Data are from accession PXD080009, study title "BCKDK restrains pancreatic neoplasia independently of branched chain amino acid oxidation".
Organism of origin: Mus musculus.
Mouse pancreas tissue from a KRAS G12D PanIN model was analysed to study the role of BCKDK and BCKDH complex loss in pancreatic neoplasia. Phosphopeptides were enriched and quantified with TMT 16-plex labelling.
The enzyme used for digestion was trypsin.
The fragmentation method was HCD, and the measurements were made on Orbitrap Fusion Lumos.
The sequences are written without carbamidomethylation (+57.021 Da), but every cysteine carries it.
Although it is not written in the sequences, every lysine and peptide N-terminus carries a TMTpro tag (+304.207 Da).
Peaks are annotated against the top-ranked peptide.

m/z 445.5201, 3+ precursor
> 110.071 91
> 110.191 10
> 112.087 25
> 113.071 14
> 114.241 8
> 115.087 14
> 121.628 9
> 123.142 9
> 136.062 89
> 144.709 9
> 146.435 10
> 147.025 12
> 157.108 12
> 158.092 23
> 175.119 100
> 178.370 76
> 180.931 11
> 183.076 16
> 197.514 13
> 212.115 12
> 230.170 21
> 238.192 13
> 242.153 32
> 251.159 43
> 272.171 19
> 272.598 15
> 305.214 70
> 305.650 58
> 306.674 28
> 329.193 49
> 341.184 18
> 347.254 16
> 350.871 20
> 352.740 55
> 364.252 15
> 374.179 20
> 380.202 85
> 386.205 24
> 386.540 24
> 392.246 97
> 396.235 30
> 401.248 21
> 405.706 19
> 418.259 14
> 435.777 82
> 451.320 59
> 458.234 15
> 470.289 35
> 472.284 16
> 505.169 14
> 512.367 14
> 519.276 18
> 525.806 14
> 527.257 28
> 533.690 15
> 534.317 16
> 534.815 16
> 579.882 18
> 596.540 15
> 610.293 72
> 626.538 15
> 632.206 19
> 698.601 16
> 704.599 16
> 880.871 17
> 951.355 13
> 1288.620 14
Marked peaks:
  175.119 y1
  272.171 y2
  329.193 y3
  458.234 y4
  392.246 b1
  157.108 y1-18
  158.092 y1-17
  527.257 y5-98
  306.674 b3-98^2
  364.252 a1
  110.071 imm. H
  112.087 imm. R-17
  305.214 tag ion
Proposed peptide: SHT[Phospho]S[Phospho]EGPR, probability 0.95
Mass error: -0.4 ppm
Backbone bonds with an ion: 5 of 7
Protein match: Protein NDRG1 (Ndrg1, Q62433)
Organism: Mus musculus
Measured neutral mass: 1333.538 Da
Order taken from the database: H2-S4